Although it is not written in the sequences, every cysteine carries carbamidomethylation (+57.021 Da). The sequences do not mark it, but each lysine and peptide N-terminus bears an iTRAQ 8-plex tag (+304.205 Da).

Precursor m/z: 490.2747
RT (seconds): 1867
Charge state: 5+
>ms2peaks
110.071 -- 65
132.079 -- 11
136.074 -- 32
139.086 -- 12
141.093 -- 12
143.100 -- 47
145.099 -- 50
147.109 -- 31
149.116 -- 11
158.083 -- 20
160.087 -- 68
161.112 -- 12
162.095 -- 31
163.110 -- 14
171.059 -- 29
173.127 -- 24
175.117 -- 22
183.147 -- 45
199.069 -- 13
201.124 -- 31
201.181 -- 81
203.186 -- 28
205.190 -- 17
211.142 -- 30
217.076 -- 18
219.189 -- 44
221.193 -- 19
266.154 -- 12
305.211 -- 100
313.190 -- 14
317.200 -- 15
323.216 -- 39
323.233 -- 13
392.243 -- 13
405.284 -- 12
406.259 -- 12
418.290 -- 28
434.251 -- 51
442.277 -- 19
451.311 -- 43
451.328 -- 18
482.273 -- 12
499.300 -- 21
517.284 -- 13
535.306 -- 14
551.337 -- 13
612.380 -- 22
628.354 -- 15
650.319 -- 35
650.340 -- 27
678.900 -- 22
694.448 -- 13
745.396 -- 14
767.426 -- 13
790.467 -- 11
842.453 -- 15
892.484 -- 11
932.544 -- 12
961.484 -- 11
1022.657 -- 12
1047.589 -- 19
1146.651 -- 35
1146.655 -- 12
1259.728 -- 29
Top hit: ETNLESLPLVDTHSKR (prob. 90%)
Modifications: only the fixed ones | Formula: C92[13C]14H179N29[15N]2O34 | Matched intensity: 27% | Bond coverage: 9 of 15 | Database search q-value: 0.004 | Protein match: Vimentin (Vim, P20152) | Organism: Mus musculus | Neutral mass: 2446.337 Da
Peaks accounted for: 110.071 Imm-H, 175.117 y1+, 305.211 whole tag, 406.259 a1+, 434.251 b1+, 517.284 b2-H2O+, 535.306 b2+, 678.900 y9++, 694.448 y3+, 745.396 b4-NH3+, 932.544 y5+, 961.484 b6-NH3+, 1047.589 y6+, 1146.651 y7+, 1259.728 y8+

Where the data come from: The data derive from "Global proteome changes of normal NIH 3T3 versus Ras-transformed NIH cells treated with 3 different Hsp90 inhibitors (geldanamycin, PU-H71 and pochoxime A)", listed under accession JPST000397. Source organism: Mus musculus. Cell pellets after 24 h inhibitor or DMSO treatment; tryptic digestion, iTRAQ 8-plex labelling, peptide fractionation, LC-MS/MS on TripleTOF 5600, quantification with ProteinPilot. The protease here was trypsin. The peptides were measured on TripleTOF 5600.